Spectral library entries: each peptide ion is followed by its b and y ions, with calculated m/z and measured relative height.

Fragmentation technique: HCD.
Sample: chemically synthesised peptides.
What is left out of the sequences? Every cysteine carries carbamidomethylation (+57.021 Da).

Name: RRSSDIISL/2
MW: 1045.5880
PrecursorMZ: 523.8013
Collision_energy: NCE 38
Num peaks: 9
132.102 5 y(1)
219.134 13 y(2)
301.654 100 b(5) 2+
358.196 19 b(6) 2+
414.738 11 b(7) 2+
458.254 7 b(8) 2+
602.300 7 b(5)
715.385 6 b(6)
828.469 2 b(7)

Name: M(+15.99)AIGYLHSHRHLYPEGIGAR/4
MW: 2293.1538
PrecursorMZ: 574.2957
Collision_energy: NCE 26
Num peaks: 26
219.080 20 b(2)
303.178 10 y(3)
332.164 20 b(3)
350.193 68 y(7) 2+
431.725 2 y(8) 2+
473.283 20 y(5)
532.602 15 b(13) 3+
543.950 5 y(14) 3+
556.796 5 y(10) 2+
581.645 5 y(15) 3+
602.326 7 y(6)
607.967 2 b(15) 3+
634.847 2 y(11) 2+
635.999 5 y(16) 3+
655.006 100 y(17) 3+
660.325 2 b(11) 2+
665.333 2 b(6)
692.701 90 y(18) 3+
699.378 46 y(7)
703.376 12 y(12) 2+
716.380 34 y(19) 3+
716.867 7 b(12) 2+
746.892 15 y(13) 2+
798.399 22 b(13) 2+
815.422 5 y(14) 2+
862.442 5 y(8)

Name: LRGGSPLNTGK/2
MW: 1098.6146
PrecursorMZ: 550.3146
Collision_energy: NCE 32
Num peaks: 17
147.113 41 y(1)
204.134 76 y(2)
270.192 12 b(2)
284.664 47 b(6) 2+
305.182 76 y(3)
327.214 12 b(3)
398.227 12 b(8) 2+
419.225 29 y(4)
448.751 12 b(9) 2+
471.267 53 b(5)
532.309 12 y(5)
629.362 12 y(6)
681.404 100 b(7)
795.447 88 b(8)
830.437 18 y(9)
896.495 24 b(9)
953.516 29 b(10)

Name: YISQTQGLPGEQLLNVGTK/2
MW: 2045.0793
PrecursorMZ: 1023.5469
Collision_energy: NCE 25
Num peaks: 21
277.155 4 b(2)
305.182 10 y(3)
404.250 3 y(4)
492.245 3 b(4)
518.293 7 y(5)
593.293 4 b(5)
631.377 3 y(6)
721.352 4 b(6)
777.928 1 y(15) 2+
778.373 6 b(7)
841.957 3 y(16) 2+
872.520 3 y(8)
885.473 7 y(17) 2+
891.457 18 b(8)
1058.584 3 y(10)
1155.637 100 y(11)
1268.721 4 y(12)
1325.742 19 y(13)
1453.801 6 y(14)
1554.849 7 y(15)
1741.912 1 b(16)

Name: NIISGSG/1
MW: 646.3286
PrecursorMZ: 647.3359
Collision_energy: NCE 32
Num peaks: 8
163.071 5 y(2)
220.093 8 y(3)
228.134 100 b(2)
307.125 11 y(4)
341.218 28 b(3)
420.209 14 y(5)
428.250 5 b(4)
572.304 2 b(6)

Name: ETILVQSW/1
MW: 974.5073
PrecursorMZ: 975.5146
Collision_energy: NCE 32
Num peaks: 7
205.097 24 y(1)
231.098 32 b(2)
292.129 28 y(2)
344.182 100 b(3)
420.188 17 y(3)
457.266 74 b(4)
556.334 17 b(5)

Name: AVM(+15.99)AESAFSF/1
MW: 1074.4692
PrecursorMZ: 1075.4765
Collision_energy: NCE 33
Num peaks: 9
166.086 8 y(1)
171.113 10 b(2)
253.118 7 y(2)
318.148 100 b(3)
389.185 51 b(4)
518.228 30 b(5)
605.260 26 b(6)
676.297 21 b(7)
823.365 10 b(8)